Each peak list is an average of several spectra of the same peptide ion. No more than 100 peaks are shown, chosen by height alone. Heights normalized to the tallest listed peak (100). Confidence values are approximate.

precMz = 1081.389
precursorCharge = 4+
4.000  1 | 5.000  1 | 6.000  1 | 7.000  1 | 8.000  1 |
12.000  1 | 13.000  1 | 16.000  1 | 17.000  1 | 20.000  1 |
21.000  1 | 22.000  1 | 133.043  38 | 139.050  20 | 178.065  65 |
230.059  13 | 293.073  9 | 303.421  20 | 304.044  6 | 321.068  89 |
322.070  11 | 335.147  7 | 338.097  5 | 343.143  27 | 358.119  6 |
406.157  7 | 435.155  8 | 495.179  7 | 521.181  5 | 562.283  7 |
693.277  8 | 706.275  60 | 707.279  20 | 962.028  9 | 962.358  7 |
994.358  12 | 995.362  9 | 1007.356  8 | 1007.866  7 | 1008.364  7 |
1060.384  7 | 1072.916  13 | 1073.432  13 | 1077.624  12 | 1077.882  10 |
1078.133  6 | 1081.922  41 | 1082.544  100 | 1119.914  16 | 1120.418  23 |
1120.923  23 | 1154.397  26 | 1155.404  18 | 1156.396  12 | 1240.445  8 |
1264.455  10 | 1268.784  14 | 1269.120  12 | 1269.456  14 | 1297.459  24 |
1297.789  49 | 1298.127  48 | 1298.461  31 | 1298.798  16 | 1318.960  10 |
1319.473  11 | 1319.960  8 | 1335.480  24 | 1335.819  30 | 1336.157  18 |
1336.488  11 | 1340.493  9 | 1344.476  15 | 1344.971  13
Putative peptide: C[Carbamidomethyl]C[Carbamidomethyl]ISSC[Carbamidomethyl]C[Carbamidomethyl]RPSC[Carbamidomethyl]C[Carbamidomethyl]VSSC[Carbamidomethyl]C[Carbamidomethyl]KPQC[Carbamidomethyl]C[Carbamidomethyl]QSVC[Carbamidomethyl]C[Carbamidomethyl]QPNC[Carbamidomethyl]C[Carbamidomethyl]R
Estimated confidence: 0.90
Also possible: none in contention
Molecular formula: C156H260N58O58S14 | Calculated mass: 4321.5268 Da | Intensity explained: 30% | Cleavages seen: 9 of 32
Ions assigned:
y2: 335.147
y3: 495.179
y5: 706.275
y7: 994.358
y8: 1154.397
y10: 1340.493
y15^2: 1007.356
b2: 321.068
b4: 521.181
a1: 133.043
a2: 293.073
a3: 406.157
b2 isotope: 322.070
y5 isotope: 707.279
y7 isotope: 995.362
y15^2 isotope: 1007.866
y15^2 2nd isotope: 1008.364
y8 isotope: 1155.404
y8 2nd isotope: 1156.396

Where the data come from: Organism of origin: Escherichia coli. Precursors were fragmented using HCD.